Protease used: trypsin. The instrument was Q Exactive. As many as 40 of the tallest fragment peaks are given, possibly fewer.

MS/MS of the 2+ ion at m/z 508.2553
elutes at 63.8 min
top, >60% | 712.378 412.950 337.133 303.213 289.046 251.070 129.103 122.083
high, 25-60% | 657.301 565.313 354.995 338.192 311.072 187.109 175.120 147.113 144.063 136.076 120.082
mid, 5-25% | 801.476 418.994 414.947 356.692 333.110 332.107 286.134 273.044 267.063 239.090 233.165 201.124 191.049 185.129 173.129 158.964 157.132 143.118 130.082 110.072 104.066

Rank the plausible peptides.
CSIFFDKR (almost certain)

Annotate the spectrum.
y_1+: 175.12
y_2+: 303.21
y_4+: 565.31
y_5+: 712.38
y_5++: 356.69
b_2+: 191.05
Imm-F: 120.08

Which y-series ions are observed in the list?
y1, y2, y4 and y5.

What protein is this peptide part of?
40S ribosomal protein S6 (GSPATT00010503001, A0CU37), residues 24 to 31; it is shared, with other genes numbering 3.

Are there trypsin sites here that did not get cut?
missed=1; after K7.

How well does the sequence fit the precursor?
m/z calculated: 508.2551. Resulting error: +0.4 ppm.